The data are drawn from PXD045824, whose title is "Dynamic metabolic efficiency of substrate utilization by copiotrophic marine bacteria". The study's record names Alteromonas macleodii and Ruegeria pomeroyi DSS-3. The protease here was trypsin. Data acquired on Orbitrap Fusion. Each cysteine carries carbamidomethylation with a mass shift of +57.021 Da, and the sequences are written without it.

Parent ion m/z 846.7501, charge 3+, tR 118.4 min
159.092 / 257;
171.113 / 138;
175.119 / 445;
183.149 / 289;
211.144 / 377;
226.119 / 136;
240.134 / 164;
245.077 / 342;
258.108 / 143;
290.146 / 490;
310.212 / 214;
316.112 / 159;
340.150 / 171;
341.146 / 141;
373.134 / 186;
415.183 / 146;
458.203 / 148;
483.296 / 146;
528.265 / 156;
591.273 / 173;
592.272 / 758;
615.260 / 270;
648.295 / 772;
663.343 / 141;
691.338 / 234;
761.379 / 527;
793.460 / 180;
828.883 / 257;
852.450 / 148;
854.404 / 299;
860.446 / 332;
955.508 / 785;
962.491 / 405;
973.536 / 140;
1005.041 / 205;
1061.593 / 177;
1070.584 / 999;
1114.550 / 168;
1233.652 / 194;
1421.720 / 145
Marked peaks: 175.119 y1 +R; 290.146 y2 +D; 591.273 y5 +SVD; 648.295 y6 +G; 761.379 y7 +L; 860.446 y8 +V; 973.536 y9 +L; 1070.584 y10 +P; 1233.652 y11 +Y; 962.491 y18^2; 615.260 b5; 340.150 b3-18; 171.113 int. LG; 183.149 int. PL-28; 211.144 int. PL; 226.119 int. QP; 245.077 int. DE; 258.108 int. EQ; 310.212 int. PLV; 341.146 int. PQD; 373.134 int. DEQ; 592.272 int. PPGPQD
Likeliest peptide: ELDEQPPGPQDVYPLVLGSVDDR - high, 90%
Modified residues: none
Precursor error: -0.0 ppm
Matched intensity: 66%
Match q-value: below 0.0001
Taxon: Ruegeria pomeroyi
Observed mass: 2537.228 Da
Order taken from the database: E1-Q5, P6-V12, S19-D21